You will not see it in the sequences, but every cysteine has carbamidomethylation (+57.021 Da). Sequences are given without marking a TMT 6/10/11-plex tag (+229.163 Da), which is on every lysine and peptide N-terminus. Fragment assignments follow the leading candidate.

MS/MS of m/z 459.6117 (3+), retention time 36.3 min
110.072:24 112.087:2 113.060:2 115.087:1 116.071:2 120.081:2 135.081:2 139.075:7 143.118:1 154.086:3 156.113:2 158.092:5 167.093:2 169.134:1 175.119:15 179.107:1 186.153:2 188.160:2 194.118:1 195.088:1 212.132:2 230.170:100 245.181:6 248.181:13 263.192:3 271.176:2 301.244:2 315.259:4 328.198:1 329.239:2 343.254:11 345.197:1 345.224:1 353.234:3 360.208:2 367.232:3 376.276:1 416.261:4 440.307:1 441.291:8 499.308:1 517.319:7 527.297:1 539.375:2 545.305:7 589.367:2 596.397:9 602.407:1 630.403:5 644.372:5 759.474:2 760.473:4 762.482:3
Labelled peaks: 175.12 = y1, 345.22 = y3, 416.26 = y4, 545.31 = y5, 644.37 = y6, 343.25 = b1, 440.31 = b2, 539.38 = b3, 596.40 = b4, 367.23 = b5(2+), 158.09 = y1-NH3, 271.18 = y2-NH3, 328.20 = y3-NH3, 527.30 = y5-H2O, 315.26 = a1, 110.07 = immonium H, 112.09 = immonium R-NH3, 230.17 = intact tag
Possible peptides: {"IPVGHVEAGLR": 0.99}
Modifications: only the fixed ones
Error: -0.4 ppm
Bond coverage: 9 of 10
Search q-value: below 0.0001
Protein: UDP-N-acetylglucosamine 2-epimerase (non-hydrolyzing) (Synpcc7942_0552, Q31QT5)
Taxon: Synechococcus elongatus
Precursor neutral mass: 1375.813 Da
Residues the ladder does not order: G9-L10

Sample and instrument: organism=Synechococcus elongatus PCC 7942 = FACHB-805. Recorded for this sample: strain: PCC 7942. Protease used: trypsin. The instrument used was Q Exactive HF.